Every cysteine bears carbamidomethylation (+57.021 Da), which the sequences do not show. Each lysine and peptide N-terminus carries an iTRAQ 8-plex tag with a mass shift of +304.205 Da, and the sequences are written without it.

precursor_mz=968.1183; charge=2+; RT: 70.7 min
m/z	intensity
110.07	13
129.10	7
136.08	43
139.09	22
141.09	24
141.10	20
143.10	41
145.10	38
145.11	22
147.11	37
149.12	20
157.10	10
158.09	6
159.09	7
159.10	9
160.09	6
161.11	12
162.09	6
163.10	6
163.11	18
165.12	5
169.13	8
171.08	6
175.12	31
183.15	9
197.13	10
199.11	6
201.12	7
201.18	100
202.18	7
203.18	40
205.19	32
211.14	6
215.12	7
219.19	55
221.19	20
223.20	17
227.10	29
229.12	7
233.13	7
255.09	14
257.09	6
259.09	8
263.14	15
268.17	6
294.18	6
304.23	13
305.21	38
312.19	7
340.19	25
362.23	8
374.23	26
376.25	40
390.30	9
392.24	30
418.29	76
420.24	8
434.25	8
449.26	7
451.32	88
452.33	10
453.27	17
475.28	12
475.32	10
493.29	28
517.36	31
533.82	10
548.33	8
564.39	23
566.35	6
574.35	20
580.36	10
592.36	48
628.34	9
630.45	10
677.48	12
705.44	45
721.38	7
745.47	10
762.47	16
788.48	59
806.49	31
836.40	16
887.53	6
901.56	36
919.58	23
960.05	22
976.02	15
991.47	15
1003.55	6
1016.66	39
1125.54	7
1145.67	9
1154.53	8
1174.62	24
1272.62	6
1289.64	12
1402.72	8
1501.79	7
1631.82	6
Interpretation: STVLTIPEIIIK (very strong, 99%)
PTMs: only the fixed ones; Share of listed intensity explained: 30%; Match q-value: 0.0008
Fragment ions:
451.32  y1
788.48  b5-H2O
592.36  b3
705.44  b4
1016.66  y6
305.21  cleaved tag
901.56  b6-H2O
806.49  b5
392.24  b1
493.29  b2
340.19  int IPE
919.58  b6
574.35  b3-H2O
453.27  int IPEI
475.28  b2-H2O
677.48  y3
1145.67  b8
566.35  int PEIII

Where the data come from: Sample organism: Homo sapiens. Experimental condition: material: uterosacral ligament connective tissue. Digestion enzyme: trypsin. The spectra were recorded on Q Exactive.